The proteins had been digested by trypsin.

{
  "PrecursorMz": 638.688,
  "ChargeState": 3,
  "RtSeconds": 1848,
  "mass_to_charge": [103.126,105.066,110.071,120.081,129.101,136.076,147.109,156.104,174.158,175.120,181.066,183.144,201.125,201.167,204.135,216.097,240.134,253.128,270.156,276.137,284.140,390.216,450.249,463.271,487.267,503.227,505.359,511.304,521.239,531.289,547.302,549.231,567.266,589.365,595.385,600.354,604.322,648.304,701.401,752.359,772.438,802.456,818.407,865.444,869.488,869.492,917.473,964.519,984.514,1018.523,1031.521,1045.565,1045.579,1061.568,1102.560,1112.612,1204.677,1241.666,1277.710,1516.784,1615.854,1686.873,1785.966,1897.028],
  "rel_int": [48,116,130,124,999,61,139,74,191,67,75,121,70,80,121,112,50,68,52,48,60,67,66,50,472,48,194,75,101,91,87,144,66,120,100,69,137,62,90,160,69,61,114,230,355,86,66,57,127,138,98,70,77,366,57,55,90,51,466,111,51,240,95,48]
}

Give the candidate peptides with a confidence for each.
KVAVFQEKDPATLPWGK
Confidence: very strong
Close rivals: -

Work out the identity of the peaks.
120.081 [imm F], 129.101 [y1-H2O], 204.135 [y2], 390.216 [y3], 487.267 [y4], 600.354 [y5], 701.401 [y6], 772.438 [y7], 802.456 [b7], 869.488 [y8], 984.514 [y9], 1045.565 [b9], 1112.612 [y10], 1241.666 [y11], 1516.784 [y13], 1615.854 [y14], 1686.873 [y15], 1785.966 [y16]

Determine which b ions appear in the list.
b7 and b9.

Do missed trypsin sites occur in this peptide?
The enzyme failed to cut after K1 and K8, giving a count of 2.